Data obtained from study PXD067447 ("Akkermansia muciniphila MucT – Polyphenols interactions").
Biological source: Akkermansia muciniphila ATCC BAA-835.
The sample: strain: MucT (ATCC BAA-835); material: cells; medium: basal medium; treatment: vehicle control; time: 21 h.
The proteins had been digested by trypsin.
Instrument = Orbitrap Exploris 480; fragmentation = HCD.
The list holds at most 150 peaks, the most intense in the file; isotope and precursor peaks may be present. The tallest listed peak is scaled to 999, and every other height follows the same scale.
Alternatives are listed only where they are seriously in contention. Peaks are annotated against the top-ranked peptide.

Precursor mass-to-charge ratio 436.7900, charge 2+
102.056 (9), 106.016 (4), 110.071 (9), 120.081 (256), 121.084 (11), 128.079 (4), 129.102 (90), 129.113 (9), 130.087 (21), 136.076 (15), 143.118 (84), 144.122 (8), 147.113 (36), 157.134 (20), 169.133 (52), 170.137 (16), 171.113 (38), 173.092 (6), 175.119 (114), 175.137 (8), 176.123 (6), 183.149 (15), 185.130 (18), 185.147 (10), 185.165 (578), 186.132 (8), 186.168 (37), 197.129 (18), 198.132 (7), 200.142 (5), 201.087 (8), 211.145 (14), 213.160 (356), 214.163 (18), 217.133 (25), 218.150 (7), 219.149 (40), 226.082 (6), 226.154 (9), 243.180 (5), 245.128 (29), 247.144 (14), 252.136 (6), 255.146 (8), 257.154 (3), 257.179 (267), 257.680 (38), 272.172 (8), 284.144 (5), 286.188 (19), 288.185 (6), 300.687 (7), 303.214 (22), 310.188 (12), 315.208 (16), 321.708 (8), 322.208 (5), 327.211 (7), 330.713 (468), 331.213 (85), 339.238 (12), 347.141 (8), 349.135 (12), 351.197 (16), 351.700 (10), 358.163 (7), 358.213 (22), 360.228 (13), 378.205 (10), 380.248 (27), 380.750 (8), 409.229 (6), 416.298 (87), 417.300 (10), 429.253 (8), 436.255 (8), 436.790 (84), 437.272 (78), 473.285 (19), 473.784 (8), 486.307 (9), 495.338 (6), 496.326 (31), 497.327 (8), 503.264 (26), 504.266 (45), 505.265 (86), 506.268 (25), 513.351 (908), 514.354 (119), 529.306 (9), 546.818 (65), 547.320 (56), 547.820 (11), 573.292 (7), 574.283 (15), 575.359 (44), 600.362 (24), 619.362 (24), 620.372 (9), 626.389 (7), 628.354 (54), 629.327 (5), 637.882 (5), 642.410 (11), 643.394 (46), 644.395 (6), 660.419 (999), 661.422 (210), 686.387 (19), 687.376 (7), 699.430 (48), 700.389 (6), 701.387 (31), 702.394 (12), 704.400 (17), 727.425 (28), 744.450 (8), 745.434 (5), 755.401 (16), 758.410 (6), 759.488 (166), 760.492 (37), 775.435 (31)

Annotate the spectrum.
y(1) +R	175.119
y(2) +K	303.214
y(3) +I	416.298
y(4) +P	513.351
y(4)(2+)	257.179
y(5) +F	660.419
y(5)(2+)	330.713
y(6) +V	759.488
y(6)(2+)	380.248
b(2) +LV	213.160
b(3) +F	360.228
y(2)-NH3	286.188
y(4)-H2O	495.338
y(4)-NH3	496.326
y(5)-NH3	643.394
a(2)	185.165
parent(2+)	436.790
internal PI-CO	183.149
internal PI	211.145
internal FP-CO	217.133
internal VF-CO	219.149
internal FP	245.128
internal VF	247.144
internal PIK	339.238
internal FPI	358.213
internal FPIK	486.307
imm. F	120.081
imm. R	129.113
imm. F iso1	121.084
y(1) iso1	176.123
a(2) iso1	186.168
b(2) iso1	214.163
y(4)(2+) iso1	257.680
y(5)(2+) iso1	331.213
y(6)(2+) iso1	380.750
y(3) iso1	417.300
y(4)-NH3 iso1	497.327
y(4) iso1	514.354
y(5)-NH3 iso1	644.395
y(5) iso1	661.422
y(6) iso1	760.492

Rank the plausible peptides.
LVFPIKR
Estimated probability: 0.99
Lower-ranked matches: none

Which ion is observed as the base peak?
Peak at m/z 660.419, assigned y(5): the last 5 residues (FPIKR), charge 1+.

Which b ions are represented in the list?
b2 and b3.